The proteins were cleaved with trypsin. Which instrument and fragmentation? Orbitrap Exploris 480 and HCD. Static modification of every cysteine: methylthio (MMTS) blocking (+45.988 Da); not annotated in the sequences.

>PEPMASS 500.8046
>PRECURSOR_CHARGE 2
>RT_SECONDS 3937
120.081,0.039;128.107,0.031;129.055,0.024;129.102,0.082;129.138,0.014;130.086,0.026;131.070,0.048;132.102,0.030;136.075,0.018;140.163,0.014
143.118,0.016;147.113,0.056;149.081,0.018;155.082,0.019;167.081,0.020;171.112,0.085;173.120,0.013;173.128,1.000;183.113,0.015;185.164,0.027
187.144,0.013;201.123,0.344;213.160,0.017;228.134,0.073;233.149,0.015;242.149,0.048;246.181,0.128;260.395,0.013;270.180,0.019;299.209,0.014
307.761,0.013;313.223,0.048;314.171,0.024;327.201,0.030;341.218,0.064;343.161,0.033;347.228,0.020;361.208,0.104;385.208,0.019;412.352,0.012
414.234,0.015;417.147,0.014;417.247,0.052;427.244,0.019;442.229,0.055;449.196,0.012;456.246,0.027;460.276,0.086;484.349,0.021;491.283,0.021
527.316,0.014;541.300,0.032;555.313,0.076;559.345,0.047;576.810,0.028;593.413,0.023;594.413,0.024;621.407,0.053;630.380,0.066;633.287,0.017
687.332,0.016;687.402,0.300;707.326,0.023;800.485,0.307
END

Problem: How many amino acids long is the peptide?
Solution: Length: 10 residues.

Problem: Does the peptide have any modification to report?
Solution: No reportable modification.

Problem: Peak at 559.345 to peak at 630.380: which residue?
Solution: The two peaks differ by 71.035; this matches alanine (A), residue mass 71.037.

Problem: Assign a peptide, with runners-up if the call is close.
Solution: TVIGAVVDVK (0.99)

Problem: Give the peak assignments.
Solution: 129.102 y1-H2O, 130.086 y1-NH3, 143.118 int(IG-CO), 147.113 y1, 171.112 int(IG), 173.128 a2, 183.113 b2-H2O, 185.164 int(VI-CO), 201.123 b2, 213.160 int(VI), 228.134 int(GAV), 242.149 int(IGA), 246.181 y2, 270.180 int(VIG), 314.171 int(VVD), 327.201 int(GAVV), 341.218 int(VIGA), 361.208 y3, 385.208 int(AVVD), 460.276 y4, 559.345 y5, 630.380 y6, 687.402 y7, 800.485 y8

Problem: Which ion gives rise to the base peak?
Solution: What appears at m/z 173.128 is a2, namely the first 2 residues (TV), charge 1+, minus CO.

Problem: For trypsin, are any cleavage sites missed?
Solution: No missed cleavages.

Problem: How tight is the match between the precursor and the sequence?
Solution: Theoretical m/z = 500.8055, thus error = -1.8 ppm.

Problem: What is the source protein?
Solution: ATP synthase subunit beta (AXG93_1502s1050, A0A176WFE7), residues 94 to 103.